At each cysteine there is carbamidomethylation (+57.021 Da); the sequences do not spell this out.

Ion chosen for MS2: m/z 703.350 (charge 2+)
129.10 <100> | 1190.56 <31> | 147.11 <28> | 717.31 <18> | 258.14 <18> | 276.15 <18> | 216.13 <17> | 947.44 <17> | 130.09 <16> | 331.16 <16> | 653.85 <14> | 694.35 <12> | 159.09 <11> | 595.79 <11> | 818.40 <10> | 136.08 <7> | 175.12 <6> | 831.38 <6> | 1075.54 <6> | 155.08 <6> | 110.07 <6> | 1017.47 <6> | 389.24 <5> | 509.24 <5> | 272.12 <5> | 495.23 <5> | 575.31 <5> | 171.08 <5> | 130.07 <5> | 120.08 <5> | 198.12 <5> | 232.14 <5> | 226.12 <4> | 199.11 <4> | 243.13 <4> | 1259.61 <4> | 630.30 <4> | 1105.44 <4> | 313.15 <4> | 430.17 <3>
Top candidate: SKDKEDQWLEK (very high, 99%)
Modified residues: none; Formula: C61H96N16O22; Calculated monoisotopic mass: 1404.6885 Da; Intensity explained: 79%; Backbone bonds with an ion: 8 of 10; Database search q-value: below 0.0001; Residues whose order the peaks leave open: S1-K2, D6-Q7
Marked peaks:
147.11,y(1)
276.15,y(2)
389.24,y(3)
575.31,y(4)
818.40,y(6)
947.44,y(7)
1075.54,y(8)
1190.56,y(9)
595.79,y(9)++
216.13,b(2)
331.16,b(3)
831.38,b(7)
1017.47,b(8)
509.24,b(8)++
1259.61,b(10)
630.30,b(10)++
129.10,y(1)-H2O
130.09,y(1)-NH3
258.14,y(2)-H2O
198.12,b(2)-H2O
199.11,b(2)-NH3
313.15,b(3)-H2O
694.35,precursor-H2O++
243.13,int. LE
430.17,int. DQW
159.09,immonium W

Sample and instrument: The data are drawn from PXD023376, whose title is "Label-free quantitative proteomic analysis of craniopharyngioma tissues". Sample origin: Homo sapiens. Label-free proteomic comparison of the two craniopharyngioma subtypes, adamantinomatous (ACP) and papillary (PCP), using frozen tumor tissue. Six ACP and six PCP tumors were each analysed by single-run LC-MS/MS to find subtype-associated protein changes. Frozen tumor tissue digested with trypsin; label-free nanoLC-MS/MS on Ultimate 3000 RSLC with EASY-Spray C18 50 cm column coupled to Q Exactive Plus, data-dependent top-15 HCD acquisition. Experimental condition: material: tumor tissue; clinical group: papillary craniopharyngioma. Digestion of the proteins employed trypsin. The instrument was Q Exactive Plus, and the fragmentation method was HCD.